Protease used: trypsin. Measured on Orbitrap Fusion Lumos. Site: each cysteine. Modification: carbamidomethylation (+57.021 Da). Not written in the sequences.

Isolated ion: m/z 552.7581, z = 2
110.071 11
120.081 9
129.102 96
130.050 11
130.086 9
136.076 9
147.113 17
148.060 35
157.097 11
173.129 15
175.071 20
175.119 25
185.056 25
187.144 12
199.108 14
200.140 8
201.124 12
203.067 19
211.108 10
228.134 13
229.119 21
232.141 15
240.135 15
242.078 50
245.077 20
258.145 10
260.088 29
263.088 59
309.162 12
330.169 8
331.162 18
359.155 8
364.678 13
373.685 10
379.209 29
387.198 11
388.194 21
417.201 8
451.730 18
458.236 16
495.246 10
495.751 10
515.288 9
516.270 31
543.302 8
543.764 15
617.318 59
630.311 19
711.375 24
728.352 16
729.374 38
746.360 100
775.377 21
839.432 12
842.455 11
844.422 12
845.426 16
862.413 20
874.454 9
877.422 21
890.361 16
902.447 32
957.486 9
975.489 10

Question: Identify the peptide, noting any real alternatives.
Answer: DSGVETHFGR (confidence 0.99)

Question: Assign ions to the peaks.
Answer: 175.12 is y1, 232.14 is y2, 379.21 is y3, 516.27 is y4, 617.32 is y5, 309.16 is y5^2+, 746.36 is y6, 373.69 is y6^2+, 845.43 is y7, 902.45 is y8, 451.73 is y8^2+, 495.25 is y9^2+, 203.07 is b2, 260.09 is b3, 359.16 is b4, 728.35 is y6-H2O, 364.68 is y6-H2O^2+, 185.06 is b2-H2O, 242.08 is b3-H2O, 175.07 is a2, 331.16 is a4, 129.10 is internal GV-CO, 157.10 is internal GV, 201.12 is internal VE-CO, 211.11 is internal VE-H2O, 229.12 is internal VE, 330.17 is internal VET, 110.07 is H immonium, 120.08 is F immonium, 495.75 is y9^2+ isotope

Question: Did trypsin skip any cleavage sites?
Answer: Count: 0.

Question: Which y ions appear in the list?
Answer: y1, y2, y3, y4, y5, y6, y7, y8 and y9.